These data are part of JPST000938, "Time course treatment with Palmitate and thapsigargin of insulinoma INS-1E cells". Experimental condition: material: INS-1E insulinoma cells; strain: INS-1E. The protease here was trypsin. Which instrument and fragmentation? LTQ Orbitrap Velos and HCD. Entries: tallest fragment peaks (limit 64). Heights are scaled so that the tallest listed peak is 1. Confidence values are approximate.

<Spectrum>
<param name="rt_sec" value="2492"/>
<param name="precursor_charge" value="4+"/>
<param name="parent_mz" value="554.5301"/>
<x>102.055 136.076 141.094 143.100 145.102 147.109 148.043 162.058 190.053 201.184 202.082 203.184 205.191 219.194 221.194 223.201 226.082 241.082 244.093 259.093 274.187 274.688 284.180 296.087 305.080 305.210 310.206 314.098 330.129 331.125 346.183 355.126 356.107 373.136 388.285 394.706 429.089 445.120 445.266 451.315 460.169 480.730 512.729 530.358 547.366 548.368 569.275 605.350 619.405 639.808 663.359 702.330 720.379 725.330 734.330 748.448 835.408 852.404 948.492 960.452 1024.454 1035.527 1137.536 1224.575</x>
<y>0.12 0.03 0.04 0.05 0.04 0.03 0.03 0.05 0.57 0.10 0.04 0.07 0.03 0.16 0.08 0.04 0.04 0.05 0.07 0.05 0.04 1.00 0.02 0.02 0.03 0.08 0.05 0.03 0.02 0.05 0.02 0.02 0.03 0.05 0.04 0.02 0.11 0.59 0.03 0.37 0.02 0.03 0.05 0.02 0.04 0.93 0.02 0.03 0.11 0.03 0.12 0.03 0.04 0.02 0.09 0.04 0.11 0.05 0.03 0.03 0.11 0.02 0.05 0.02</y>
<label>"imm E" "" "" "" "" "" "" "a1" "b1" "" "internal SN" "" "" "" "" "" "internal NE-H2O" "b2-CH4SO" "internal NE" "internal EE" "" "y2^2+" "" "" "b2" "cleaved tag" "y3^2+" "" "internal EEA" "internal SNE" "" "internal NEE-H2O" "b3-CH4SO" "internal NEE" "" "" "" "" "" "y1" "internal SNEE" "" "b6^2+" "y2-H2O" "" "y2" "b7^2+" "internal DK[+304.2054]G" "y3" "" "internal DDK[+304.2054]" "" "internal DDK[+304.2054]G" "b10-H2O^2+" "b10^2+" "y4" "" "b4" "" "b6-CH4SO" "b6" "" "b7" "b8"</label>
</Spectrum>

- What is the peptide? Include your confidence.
  [+42.0106]-M[+15.9949]DDK[+304.2054]GDLSNEEAPK[+304.2054]
How sure: 0.99

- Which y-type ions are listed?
  y1, y2, y3 and y4.